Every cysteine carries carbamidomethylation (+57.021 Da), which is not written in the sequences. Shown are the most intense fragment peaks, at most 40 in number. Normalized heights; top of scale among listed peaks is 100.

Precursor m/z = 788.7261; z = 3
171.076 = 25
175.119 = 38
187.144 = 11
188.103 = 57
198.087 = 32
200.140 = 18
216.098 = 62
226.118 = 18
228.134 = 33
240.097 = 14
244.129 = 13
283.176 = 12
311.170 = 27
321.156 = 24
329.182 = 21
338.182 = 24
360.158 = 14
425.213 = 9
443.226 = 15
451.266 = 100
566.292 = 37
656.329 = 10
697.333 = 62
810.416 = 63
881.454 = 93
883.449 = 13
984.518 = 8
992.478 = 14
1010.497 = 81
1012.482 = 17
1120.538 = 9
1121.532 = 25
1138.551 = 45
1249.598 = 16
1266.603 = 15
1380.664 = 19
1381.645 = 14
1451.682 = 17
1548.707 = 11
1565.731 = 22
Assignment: NTLNIDKNANQQEALMDIYR
Est. probability: 0.99
Calculated mass: 2363.1540 Da
Precursor error: +1.1 ppm
Explained intensity: 88%
Backbone bonds with an ion: 16 of 19
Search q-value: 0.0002
Neutral mass: 2363.156 Da
Stretches of unproven order: N1-T2, I5-K7
Fragment matches:
175.119	y(1)
338.182	y(2)
451.266	y(3)
566.292	y(4)
697.333	y(5)
810.416	y(6)
881.454	y(7)
1010.497	y(8)
1138.551	y(9)
1266.603	y(10)
1380.664	y(11)
1451.682	y(12)
1565.731	y(13)
216.098	b(2)
329.182	b(3)
443.226	b(4)
984.518	b(9)
321.156	y(2)-NH3
992.478	y(8)-H2O
1120.538	y(9)-H2O
1121.532	y(9)-NH3
1249.598	y(10)-NH3
1548.707	y(13)-NH3
198.087	b(2)-H2O
311.170	b(3)-H2O
425.213	b(4)-H2O
188.103	a(2)
200.140	LN-CO internal
228.134	LN internal
244.129	DK internal
360.158	LMD internal

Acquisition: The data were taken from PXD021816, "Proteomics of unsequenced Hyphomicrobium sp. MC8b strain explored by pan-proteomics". Sample from Hyphomicrobium sp. MC8b. Conditions of this sample: strain: MC8b; material: cells; medium: mineral minimal medium; time: exponential phase; genome: PRJEB40967. The protease used was trypsin. MS/MS acquired on Q Exactive HF.